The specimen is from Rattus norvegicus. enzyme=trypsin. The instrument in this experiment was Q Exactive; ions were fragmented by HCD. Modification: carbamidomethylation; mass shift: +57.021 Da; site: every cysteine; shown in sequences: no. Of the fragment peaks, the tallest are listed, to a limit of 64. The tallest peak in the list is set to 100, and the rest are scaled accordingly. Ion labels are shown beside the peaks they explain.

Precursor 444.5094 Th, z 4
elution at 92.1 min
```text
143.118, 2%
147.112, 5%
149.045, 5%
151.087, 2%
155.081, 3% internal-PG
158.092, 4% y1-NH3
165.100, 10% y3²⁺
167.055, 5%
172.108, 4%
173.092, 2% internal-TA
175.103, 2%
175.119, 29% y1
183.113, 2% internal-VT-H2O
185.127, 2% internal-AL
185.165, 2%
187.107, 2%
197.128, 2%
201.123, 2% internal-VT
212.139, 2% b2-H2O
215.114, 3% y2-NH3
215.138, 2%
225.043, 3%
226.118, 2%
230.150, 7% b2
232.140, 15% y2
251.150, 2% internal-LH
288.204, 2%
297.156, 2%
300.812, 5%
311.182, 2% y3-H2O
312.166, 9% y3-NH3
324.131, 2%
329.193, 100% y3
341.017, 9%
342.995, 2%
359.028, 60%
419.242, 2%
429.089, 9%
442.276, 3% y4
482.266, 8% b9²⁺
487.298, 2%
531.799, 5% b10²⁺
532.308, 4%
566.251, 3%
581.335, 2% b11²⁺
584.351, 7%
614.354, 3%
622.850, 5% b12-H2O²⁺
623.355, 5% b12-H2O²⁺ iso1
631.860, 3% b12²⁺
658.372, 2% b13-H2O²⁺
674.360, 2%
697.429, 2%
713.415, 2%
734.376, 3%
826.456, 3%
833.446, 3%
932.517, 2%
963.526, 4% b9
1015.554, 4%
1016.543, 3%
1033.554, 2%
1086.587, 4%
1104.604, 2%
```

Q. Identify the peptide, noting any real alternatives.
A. KTPSGLELHVVTALPGR
Probability: 99%
Could also be: none close

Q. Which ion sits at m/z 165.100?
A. m/z 165.100 is identified as y3²⁺, representing the last 3 residues (PGR), charge 2+.

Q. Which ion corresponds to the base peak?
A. You are looking at y3 at m/z 329.193, which corresponds to the last 3 residues (PGR), charge 1+.